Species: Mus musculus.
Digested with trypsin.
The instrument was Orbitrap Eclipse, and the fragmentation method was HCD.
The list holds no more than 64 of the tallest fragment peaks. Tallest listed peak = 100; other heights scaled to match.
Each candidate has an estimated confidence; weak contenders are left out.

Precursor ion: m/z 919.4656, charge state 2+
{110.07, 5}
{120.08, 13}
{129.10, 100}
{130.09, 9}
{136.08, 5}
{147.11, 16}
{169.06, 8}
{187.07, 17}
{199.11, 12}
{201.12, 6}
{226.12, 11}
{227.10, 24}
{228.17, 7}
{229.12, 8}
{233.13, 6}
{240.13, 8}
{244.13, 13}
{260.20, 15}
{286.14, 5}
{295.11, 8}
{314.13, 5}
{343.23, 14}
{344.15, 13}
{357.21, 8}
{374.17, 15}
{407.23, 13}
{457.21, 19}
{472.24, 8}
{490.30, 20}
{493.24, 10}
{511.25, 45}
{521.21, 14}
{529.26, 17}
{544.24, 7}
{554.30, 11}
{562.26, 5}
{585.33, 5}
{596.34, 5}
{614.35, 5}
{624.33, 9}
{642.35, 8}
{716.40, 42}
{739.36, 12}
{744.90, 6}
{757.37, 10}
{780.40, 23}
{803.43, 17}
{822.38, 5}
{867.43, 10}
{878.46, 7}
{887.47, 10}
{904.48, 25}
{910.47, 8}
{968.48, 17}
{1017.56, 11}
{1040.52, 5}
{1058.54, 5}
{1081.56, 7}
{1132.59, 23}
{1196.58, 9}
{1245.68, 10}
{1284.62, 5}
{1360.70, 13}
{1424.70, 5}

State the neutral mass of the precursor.
1836.917 Da, obtained as 2 × (m/z − 1.00728).

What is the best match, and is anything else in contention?
EGVKDIDITSPEFM(+15.99)IK - 99%

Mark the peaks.
immonium F	120.08
y1-H2O	129.10
y1-NH3	130.09
y1	147.11
b2-H2O	169.06
b2	187.07
y2	260.20
b3	286.14
internal SPE	314.13
y3-CH4SO	343.23
internal DID	344.15
internal KDI	357.21
internal PEF	374.17
y3	407.23
internal KDID	472.24
y4-CH4SO	490.30
b5-H2O	511.25
internal PEFM(+15.99)	521.21
b5	529.26
y4	554.30
a6	614.35
b6-H2O	624.33
b6	642.35
y6-CH4SO	716.40
b7-H2O	739.36
b7	757.37
y6	780.40
y7-CH4SO	803.43
y7	867.43
prec-CH4SO++	887.47
y8-CH4SO	904.48
prec-H2O++	910.47
y8	968.48
y9-CH4SO	1017.56
b10-H2O	1040.52
b10	1058.54
y9	1081.56
y10-CH4SO	1132.59
y10	1196.58
y11-CH4SO	1245.68
b12	1284.62
y12-CH4SO	1360.70
y12	1424.70

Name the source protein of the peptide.
AHNAK nucleoprotein (Ahnak, E9Q616), residues 169 to 184.

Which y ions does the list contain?
y1, y2, y3, y4, y6, y7, y8, y9, y10 and y12.

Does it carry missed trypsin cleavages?
Yes: after K4 (1 in all).

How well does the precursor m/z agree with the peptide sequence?
Calculation gives m/z 919.4662, hence an error of -0.7 ppm.